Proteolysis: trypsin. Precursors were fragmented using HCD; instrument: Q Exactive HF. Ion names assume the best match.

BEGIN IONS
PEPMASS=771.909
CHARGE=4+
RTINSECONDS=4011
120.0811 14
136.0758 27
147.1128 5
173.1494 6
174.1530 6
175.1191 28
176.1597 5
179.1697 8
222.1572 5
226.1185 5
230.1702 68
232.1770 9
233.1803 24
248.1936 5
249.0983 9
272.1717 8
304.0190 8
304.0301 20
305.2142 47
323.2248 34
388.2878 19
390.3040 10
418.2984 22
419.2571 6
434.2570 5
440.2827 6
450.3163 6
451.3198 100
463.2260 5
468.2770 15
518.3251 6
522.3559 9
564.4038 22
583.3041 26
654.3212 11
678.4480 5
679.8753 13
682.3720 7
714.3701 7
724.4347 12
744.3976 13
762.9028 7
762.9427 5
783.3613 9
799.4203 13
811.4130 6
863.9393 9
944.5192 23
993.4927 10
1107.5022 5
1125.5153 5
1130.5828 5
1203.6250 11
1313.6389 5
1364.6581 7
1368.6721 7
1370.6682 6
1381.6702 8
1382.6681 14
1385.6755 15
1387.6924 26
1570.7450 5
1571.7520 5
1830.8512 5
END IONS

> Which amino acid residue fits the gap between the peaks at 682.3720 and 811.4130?
The interval measures 129.0410 and matches glutamate (E), residue mass 129.0426.

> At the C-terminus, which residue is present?
Residue: lysine (K).

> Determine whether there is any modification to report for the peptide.
Yes, namely a TMTpro tag on the N-terminus, a TMTpro tag on K5, deamidation on N13, carbamidomethylation on C16 and a TMTpro tag on K18.

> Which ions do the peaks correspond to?
y1 = 451.3198 | y2 = 564.4038 | y3 = 724.4347 | y5 = 944.5192 | y7 = 1130.5828 | y11++ = 799.4203 | y12++ = 863.9393 | b1 = 468.2770 | b2 = 583.3041 | b3 = 682.3720 | b4 = 811.4130 | b6++ = 679.8753 | b7++ = 744.3976 | b13+++ = 714.3701 | a1 = 440.2827 | internal-PVRDAN(deam) = 654.3212 | imm(Y) = 136.0758 | whole tag = 305.2142

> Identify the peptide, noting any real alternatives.
(tmtpro)-YDVEK(tmtpro)DEPVRDAN(deam)GYC(cam)IK(tmtpro)
Assignment confidence: high, 95%
Other possibilities: none in contention

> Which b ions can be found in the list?
b1, b2, b3, b4, b6, b7 and b13.